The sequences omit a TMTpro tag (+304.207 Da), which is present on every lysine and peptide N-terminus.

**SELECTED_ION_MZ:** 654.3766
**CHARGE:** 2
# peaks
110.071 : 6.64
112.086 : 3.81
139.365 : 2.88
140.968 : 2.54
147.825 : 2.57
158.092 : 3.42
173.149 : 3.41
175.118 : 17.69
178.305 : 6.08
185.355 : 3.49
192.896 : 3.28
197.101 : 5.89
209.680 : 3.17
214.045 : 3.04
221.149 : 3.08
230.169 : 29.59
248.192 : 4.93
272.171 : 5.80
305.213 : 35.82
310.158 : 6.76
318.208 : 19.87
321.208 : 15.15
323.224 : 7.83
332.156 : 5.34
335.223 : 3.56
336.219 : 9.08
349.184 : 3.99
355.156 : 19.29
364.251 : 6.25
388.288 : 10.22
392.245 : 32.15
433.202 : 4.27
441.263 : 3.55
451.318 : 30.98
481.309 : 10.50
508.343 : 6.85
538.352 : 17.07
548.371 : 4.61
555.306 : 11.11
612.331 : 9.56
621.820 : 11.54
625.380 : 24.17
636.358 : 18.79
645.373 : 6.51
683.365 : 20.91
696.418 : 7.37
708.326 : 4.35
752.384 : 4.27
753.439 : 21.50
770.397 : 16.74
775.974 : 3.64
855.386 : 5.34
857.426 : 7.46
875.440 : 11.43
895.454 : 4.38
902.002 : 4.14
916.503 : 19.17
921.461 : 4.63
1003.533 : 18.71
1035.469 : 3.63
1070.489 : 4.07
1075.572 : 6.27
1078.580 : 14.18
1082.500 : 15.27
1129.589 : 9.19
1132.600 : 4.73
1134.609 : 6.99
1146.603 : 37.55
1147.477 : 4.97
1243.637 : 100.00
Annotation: 305.21 tag ion, 392.25 b1, 451.32 y1, 625.38 y3, 753.44 y5, 683.37 b4, 916.50 y6, 538.35 y2, 770.40 b5, 555.31 b2, 612.33 b3, 857.43 b6, 696.42 y4, 645.37 precursor-H2O(2+), 364.25 a1, 752.38 b5-H2O
Best hit: SYGASSK [99%]
Calculated monoisotopic mass: 1306.7378 Da; Precursor mass error: +0.6 ppm; Intensity explained: 34%; Residues whose order the peaks leave open: none

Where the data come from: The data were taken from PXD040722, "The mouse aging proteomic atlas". The sample was taken from Mus musculus. Experimental condition: strain: C57BL/6J; genotype: wild type; mixed in run: ages 6, 15, 24 and 30 months. Enzyme: trypsin. The instrument was Orbitrap Fusion Lumos.